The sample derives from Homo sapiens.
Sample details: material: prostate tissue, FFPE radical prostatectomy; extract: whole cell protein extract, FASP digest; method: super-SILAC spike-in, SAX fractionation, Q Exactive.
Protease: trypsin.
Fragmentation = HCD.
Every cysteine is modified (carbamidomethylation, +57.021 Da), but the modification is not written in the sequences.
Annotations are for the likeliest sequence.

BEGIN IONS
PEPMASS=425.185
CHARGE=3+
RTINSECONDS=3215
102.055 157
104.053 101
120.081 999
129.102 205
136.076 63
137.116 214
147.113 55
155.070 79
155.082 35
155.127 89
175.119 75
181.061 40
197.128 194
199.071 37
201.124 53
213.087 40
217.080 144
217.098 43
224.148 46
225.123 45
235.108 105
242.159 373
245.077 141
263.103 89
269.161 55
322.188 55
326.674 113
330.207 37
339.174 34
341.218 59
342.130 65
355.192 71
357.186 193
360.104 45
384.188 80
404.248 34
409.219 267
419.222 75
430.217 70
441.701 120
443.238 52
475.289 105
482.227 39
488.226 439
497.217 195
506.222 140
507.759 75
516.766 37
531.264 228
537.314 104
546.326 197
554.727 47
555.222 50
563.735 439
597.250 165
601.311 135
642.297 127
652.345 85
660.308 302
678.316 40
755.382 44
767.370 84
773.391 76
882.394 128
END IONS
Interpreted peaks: {"y1+": 175.119, "y2+": 322.188, "y3+": 409.219, "y4+": 537.314, "y4++": 269.161, "y5+": 652.345, "y5++": 326.674, "y6+": 767.370, "y6++": 384.188, "y7+": 882.394, "y7++": 441.701, "y8++": 506.222, "y9++": 563.735, "b2+": 263.103, "y8-H2O++": 497.217, "y9-H2O++": 554.727, "y9-NH3++": 555.222, "a2+": 235.108, "internal DED": 360.104, "imm. E": 102.055, "imm. F": 120.081}
Hits:
1. FDEDDDKSFR (prob. 99%)
Explained intensity: 42% | Protein: Liprin-alpha-1 (PPFIA1, Q13136) | Position in protein: 1126-1135 | Precursor neutral mass: 1272.533 Da